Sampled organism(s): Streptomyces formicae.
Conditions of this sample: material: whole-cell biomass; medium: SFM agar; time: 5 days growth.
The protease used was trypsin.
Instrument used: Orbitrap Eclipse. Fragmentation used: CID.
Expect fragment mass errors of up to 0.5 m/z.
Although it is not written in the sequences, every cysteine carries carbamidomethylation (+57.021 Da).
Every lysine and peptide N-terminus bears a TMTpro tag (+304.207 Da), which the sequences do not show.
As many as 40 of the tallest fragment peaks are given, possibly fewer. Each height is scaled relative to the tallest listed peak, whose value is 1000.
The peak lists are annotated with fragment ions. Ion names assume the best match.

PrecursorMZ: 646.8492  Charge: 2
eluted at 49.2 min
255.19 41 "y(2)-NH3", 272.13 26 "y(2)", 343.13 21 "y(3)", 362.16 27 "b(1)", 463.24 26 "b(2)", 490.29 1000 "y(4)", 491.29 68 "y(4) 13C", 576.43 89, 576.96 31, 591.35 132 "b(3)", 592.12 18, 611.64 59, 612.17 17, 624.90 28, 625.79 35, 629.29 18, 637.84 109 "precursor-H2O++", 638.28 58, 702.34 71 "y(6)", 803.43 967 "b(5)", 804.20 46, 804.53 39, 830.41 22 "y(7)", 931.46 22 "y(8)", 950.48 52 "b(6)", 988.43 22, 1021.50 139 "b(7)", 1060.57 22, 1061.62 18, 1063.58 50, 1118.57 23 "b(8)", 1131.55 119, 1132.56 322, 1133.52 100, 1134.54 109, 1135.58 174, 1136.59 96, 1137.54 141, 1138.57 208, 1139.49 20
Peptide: GTQPDFAPR
ID confidence: 0.99
Modifications: only the fixed ones
Elemental formula: C51[13C]7H90N14[15N]2O17
Mass error: -0.5 ppm
Bond coverage: 7 of 8
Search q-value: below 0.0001
Protein match: Putative transcriptional regulator of N-Acetylglucosamine utilization, GntR family (KY5_0695c, A0A291Q2G1)
Neutral mass: 1291.684 Da